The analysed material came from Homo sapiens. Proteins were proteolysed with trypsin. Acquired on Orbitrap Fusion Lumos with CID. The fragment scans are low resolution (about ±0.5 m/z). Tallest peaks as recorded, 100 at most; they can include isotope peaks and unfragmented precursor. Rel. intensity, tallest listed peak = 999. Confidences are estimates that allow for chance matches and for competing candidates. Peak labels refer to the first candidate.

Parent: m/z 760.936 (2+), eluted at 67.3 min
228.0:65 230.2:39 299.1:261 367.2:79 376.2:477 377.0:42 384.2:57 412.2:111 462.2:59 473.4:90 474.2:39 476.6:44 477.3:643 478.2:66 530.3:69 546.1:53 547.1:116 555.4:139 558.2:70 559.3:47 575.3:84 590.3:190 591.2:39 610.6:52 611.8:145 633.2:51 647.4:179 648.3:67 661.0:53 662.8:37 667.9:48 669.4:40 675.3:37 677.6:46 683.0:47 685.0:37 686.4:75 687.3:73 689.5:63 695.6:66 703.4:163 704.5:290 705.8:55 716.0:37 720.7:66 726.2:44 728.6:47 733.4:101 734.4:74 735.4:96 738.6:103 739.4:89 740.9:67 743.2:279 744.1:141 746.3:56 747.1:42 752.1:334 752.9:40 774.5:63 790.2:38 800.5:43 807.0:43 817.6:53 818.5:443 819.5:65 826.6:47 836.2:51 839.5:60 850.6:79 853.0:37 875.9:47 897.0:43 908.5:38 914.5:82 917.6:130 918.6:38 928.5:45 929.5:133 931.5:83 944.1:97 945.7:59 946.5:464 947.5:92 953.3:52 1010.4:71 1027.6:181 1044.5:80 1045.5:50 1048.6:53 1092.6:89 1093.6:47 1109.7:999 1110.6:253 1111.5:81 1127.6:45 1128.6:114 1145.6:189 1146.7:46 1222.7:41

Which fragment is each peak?
1109.7 -> y7, 477.3 -> y2, 376.2 -> y1, 946.5 -> y6, 818.5 -> y5, 752.1 -> parent-H2O++, 704.5 -> y4, 299.1 -> b3, 1110.6 -> y7 isotope, 590.3 -> y3, 1145.6 -> b10, 1027.6 -> b9-NH3, 647.4 -> y9++, 703.4 -> b6, 611.8 -> y8++, 555.4 -> y7++, 929.5 -> y6-NH3, 1128.6 -> b10-NH3, 412.2 -> b4, 947.5 -> y6 isotope, 1092.6 -> y7-NH3, 575.3 -> b5, 931.5 -> b8, 914.5 -> b8-NH3, 1044.5 -> b9, 478.2 -> y2 isotope, 819.5 -> y5 isotope, 384.2 -> a4, 1045.5 -> b9 isotope, 1093.6 -> y7-NH3 isotope, 1146.7 -> b10 isotope, 928.5 -> y6-H2O, 1127.6 -> b10-H2O, 377.0 -> y1 isotope, 1222.7 -> y8, 591.2 -> y3 isotope

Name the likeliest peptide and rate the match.
LNAIYQNNLTK(+229.16) 99%

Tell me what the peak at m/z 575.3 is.
Ion: b5. m/z: 575.3. Corresponds to the first 5 residues (LNAIY), charge 1+.